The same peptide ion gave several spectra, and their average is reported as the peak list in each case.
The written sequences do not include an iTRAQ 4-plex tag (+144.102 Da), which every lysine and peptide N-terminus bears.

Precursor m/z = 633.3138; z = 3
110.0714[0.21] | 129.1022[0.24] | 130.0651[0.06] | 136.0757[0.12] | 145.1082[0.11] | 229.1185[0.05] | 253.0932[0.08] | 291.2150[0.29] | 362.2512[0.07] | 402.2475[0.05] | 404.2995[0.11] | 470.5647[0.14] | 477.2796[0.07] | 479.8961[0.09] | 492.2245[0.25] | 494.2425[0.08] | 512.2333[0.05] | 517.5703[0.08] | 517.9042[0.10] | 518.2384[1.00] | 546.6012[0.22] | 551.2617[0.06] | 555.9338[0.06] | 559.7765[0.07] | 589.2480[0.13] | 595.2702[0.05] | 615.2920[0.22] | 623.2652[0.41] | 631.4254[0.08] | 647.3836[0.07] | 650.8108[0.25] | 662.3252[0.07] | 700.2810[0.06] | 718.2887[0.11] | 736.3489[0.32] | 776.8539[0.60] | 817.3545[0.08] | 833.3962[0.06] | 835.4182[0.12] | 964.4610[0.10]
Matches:
  SMEMLVEHQAHDILT, probability 99%
Modified residues: only the fixed ones | Theoretical neutral mass: 1896.9196 Da | Matched intensity: 46% | Bond coverage: 10 of 14
Fragment matches:
776.8539,b12^2+
623.2652,b4
736.3489,b5
650.8108,b10^2+
492.2245,b3
615.2920,b9^2+
110.0714,imm(H)
835.4182,b6
145.1082,intact tag
964.4610,b7
494.2425,internal VEHQ
253.0932,internal HD
551.2617,b8^2+
833.3962,b13^2+
229.1185,internal VE
595.2702,a4

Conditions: Sample species: Plasmodium falciparum. The technique used to fragment the peptides was HCD.